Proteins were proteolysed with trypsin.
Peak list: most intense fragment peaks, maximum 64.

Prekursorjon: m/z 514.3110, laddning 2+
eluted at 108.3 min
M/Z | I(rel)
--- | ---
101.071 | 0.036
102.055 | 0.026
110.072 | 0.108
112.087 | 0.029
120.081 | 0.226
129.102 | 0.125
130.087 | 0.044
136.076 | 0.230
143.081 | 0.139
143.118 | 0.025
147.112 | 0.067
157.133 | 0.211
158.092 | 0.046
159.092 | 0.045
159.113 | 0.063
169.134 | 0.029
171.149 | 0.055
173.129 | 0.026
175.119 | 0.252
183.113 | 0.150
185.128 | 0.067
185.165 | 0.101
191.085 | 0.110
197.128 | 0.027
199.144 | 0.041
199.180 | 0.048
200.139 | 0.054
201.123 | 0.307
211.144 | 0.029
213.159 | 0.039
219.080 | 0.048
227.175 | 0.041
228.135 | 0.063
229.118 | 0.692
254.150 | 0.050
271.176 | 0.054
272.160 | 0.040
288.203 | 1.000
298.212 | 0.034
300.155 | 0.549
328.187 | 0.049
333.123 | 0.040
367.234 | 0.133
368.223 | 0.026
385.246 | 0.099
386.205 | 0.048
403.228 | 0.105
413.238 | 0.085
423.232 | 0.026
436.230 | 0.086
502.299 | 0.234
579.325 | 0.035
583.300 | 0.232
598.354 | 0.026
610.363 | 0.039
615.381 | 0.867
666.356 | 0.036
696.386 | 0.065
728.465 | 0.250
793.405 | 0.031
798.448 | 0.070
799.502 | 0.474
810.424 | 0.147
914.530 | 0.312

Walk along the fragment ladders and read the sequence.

For precursor m/z 514.3110 and charge 2+: neutral mass 1026.607 Da.

In the y series, reading runs from the C-terminus and begins at water plus a proton (19.018):
y1 175.119: +156.101 = R
y2 288.203: +113.084 = L/I
y3 403.228: +115.025 = D
y4 502.299: +99.071 = V
y5 615.381: +113.082 = L/I
y6 728.465: +113.084 = L/I
y7 799.502: +71.037 = A
y8 914.530: +115.028 = D
Beyond the last y ion, up to the whole peptide (MH+): 113.08 = L/I

b ions in order from the N-terminus, measured from a proton (1.007):
b2 229.118: +228.111 = possibly D + L/I, or E + V, or M + P
b3 300.155: +71.037 = A
b4 413.238: +113.083 = L/I

Answer: the peptide is LDAILVDLR, with calculated mass 1026.607 Da. The mass differences alone cannot distinguish L from I.

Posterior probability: 0.99
What each peak is: 288.203 (y(2)), 615.381 (y(5)), 229.118 (b(2)), 300.155 (b(3)), 799.502 (y(7)), 914.530 (y(8)), 201.123 (a(2)), 175.119 (y(1)), 728.465 (y(6)), 502.299 (y(4)), 157.133 (internal AI-28), 403.228 (y(3)), 185.165 (internal LV-28), 385.246 (a(4)), 413.238 (b(4)), 185.128 (internal AI), 271.176 (y(2)-17), 328.187 (internal LVD), 386.205 (y(3)-17), 199.180 (internal IL-28), 158.092 (y(1)-17), 227.175 (internal IL), 272.160 (a(3)), 213.159 (internal LV), 298.212 (internal AIL), 112.087 (imm(R-17)), 598.354 (y(5)-17)
Another precursor seems to contribute: SMNIFGGFR, charge 2, m/z 514.75; its peaks: 219.080 (b(2)), 333.123 (b(3)), 436.230 (y(4)), 583.300 (y(5)), 696.386 (y(6)), 810.424 (y(7))